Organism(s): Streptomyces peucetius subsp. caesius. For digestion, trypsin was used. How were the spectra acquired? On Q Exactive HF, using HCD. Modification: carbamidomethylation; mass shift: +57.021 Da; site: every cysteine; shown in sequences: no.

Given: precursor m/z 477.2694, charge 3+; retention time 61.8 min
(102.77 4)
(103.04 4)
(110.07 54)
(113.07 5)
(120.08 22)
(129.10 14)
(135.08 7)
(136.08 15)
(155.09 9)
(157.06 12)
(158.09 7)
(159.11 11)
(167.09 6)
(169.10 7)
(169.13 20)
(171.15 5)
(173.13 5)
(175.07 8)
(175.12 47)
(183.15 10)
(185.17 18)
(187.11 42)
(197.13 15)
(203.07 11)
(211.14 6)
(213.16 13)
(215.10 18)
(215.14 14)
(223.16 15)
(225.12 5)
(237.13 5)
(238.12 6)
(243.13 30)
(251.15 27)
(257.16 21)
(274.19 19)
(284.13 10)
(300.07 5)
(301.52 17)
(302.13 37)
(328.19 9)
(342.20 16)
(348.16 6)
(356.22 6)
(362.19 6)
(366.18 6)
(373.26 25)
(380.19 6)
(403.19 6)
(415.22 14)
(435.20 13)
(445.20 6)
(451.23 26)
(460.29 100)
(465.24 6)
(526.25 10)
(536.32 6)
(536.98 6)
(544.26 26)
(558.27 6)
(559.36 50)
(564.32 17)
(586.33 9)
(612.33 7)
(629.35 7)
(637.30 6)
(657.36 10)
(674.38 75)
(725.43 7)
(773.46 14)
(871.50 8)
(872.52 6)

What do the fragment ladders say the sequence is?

The neutral mass calculated from the precursor m/z 477.2694 and charge 3+ is 1428.786 Da.

Beginning at water plus a proton (19.018), read the y ions from the C-terminus:
y1 175.12: +156.10 = R
y2 274.19: +99.07 = V
y3 373.26: +99.07 = V
y4 460.29: +87.03 = S
y5 559.36: +99.07 = V
y6 674.38: +115.02 = D
y7 773.46: +99.08 = V
The whole peptide (MH+) lies 656.33 above the last y ion, matching residues left unassigned

b series, read from the N-terminus, starting from a proton (1.007):
b2 203.07: +202.06 = maybe A + M, or D + S; order not shown
b3 302.13: +99.06 = V
b4 415.22: +113.09 = L/I
b5 544.26: +129.04 = E

From b 544.26, y 773.46 and the neutral mass: 113.08 = L/I

Reading, N- to C-terminus: <202.06>VLELVDVSVVR (unresolved stretches are given as masses). L is written for L/I.

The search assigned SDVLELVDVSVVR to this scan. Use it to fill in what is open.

202.06 Da is SD, whose residues add up to 202.059.
The whole peptide comes to 1428.782 Da, against 1428.786 measured.

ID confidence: 0.99
Explained peaks:
y1	175.12
y2	274.19
y3	373.26
y4	460.29
y5	559.36
y6	674.38
y7	773.46
b2	203.07
b3	302.13
b4	415.22
b5	544.26
y1-NH3	158.09
y2-NH3	257.16
b3-H2O	284.13
b5-H2O	526.25
a2	175.07
int VS-CO	159.11
int VS-H2O	169.10
int VL-CO	185.17
int VS	187.11
int VL	213.16
int DV	215.10
int LE-CO	215.14
int LE-H2O	225.12
int LE	243.13
int DVL	328.19
int VLE	342.20
int LEL	356.22